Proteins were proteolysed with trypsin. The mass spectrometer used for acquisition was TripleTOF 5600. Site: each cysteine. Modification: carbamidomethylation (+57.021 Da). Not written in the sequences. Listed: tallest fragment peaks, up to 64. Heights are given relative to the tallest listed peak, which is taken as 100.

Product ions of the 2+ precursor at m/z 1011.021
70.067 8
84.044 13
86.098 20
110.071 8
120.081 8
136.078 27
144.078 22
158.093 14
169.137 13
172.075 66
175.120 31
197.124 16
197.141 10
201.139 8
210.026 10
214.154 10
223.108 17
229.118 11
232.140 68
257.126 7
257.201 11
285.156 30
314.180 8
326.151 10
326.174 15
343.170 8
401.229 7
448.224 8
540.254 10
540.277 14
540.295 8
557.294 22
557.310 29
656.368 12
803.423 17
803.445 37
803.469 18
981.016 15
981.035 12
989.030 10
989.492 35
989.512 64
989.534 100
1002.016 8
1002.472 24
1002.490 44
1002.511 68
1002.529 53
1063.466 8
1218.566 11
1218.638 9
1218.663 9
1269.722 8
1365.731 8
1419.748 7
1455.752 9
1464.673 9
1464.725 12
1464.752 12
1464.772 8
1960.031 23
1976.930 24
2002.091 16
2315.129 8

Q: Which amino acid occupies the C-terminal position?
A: R (arginine).

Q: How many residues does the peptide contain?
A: Length: 17 residues.

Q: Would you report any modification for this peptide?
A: Yes, it carries carbamylation on the N-terminus.

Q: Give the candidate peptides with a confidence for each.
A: (carb)-QIYTGEVLRDFVPVEGR
Conf.: fairly confident
Alternative assignments: none in contention

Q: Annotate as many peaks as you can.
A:
70.067 imm. P
84.044 imm. E-H2O
86.098 imm. L/I
120.081 imm. F
136.078 imm. Y
144.078 a1
158.093 y1-NH3
172.075 b1
175.120 y1
232.140 y2
285.156 b2
326.174 int(PVE)
343.170 y3-H2O
448.224 b3
540.277 y5-NH3
557.310 y5
656.368 y6
803.445 y7
1002.016 parent-H2O++
1002.511 parent-NH3++
1455.752 y13-NH3
1464.752 b12

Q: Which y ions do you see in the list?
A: y1, y2, y5, y6 and y7.

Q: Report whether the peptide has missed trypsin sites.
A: 1 in total, after R9.

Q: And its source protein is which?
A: Citrate synthase (D3105_21955, A0A2U8NS91), residues 416 to 432 (other genes whose proteins hold it: 1).

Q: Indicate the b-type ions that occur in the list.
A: b1, b2, b3 and b12.